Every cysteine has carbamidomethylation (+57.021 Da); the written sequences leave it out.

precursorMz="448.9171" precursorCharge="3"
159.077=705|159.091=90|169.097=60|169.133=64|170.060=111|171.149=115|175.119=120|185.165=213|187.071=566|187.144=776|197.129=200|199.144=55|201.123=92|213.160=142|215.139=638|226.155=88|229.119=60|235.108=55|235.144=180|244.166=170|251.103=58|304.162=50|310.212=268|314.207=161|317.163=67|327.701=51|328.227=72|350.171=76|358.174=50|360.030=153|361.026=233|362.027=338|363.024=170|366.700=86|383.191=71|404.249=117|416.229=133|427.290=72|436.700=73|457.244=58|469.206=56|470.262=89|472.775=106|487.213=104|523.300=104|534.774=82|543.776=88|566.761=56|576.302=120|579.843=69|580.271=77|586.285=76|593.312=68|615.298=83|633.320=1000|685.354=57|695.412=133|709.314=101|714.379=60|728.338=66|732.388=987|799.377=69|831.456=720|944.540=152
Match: GELTIVVGGDKEK
P(correct): 99%
Modified residues: none | Calculated monoisotopic mass: 1343.7296 Da | Matched intensity: 66% | Cleavages seen: 8 of 12 | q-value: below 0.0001 | Protein match: 3-hydroxyisobutyrate dehydrogenase (hibD, O66454) | Organism: Aquifex aeolicus | Observed mass: 1343.729 Da | Order not shown by the fragments: G1-E2, G9-D10, K11-K13
Annotated peaks: 159.08 -> a2 | 171.15 -> internal VV-CO | 185.17 -> internal IV-CO | 187.07 -> b2 | 187.14 -> internal LT-CO | 197.13 -> internal LT-H2O | 199.14 -> internal VV | 213.16 -> internal IV | 215.14 -> internal LT | 314.21 -> internal TIV | 317.16 -> y6 2+ | 358.17 -> internal GGDK | 366.70 -> y7 2+ | 383.19 -> b4-H2O | 404.25 -> y3 | 416.23 -> y8 2+ | 427.29 -> internal LTIV | 472.78 -> y9 2+ | 523.30 -> y10 2+ | 576.30 -> y5 | 579.84 -> y11 2+ | 633.32 -> y6 | 714.38 -> y7-H2O | 732.39 -> y7 | 831.46 -> y8 | 944.54 -> y9

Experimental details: Organism of origin: Aquifex aeolicus. The protease here was trypsin. Fragmentation by HCD; spectra measured on Q Exactive.